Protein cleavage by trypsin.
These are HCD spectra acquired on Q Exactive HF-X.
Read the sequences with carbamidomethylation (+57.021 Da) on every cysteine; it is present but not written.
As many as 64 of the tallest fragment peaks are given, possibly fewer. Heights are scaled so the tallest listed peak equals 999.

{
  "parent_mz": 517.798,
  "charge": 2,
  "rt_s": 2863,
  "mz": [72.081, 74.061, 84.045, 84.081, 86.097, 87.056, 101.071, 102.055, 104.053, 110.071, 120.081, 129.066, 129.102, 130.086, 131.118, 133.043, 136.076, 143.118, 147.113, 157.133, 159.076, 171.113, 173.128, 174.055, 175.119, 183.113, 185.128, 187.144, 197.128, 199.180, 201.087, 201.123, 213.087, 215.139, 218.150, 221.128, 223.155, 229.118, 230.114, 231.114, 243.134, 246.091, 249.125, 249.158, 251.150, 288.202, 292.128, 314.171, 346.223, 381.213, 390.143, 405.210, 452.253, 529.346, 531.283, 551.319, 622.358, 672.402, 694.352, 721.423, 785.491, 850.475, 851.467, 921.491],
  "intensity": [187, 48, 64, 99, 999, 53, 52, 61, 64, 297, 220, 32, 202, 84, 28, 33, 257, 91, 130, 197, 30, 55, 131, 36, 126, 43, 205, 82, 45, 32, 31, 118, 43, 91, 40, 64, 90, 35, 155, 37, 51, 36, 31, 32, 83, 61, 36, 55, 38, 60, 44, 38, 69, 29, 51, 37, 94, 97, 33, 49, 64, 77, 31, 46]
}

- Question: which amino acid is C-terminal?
  Lysine (K)

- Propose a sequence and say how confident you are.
  LAEVAVAYAK
Assignment confidence: secure
Other candidates: none

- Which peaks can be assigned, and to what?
  86.10 [imm L/I], 136.08 [imm Y], 185.13 [b2], 129.10 [y1-H2O], 157.13 [a2], 72.08 [imm V], 147.11 [y1], 201.12 [y2-NH3], 84.08 [imm K-NH3], 622.36 [y6], 143.12 [int VA-CO], 130.09 [y1-NH3], 850.48 [y8], 452.25 [y4], 84.05 [imm E-H2O], 102.06 [imm E], 381.21 [y3], 171.11 [int VA], 314.17 [b3], 721.42 [y7], 218.15 [y2], 405.21 [int AVAY], 551.32 [y5], 229.12 [int EV], 201.09 [int AE]

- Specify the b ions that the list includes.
  b2 and b3.

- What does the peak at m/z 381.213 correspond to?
  m/z 381.213 = y3; the last 3 residues (YAK), charge 1+.

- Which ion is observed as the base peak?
  The peak at m/z 86.097 comes from imm L/I, that is, the immonium ion of leucine or isoleucine.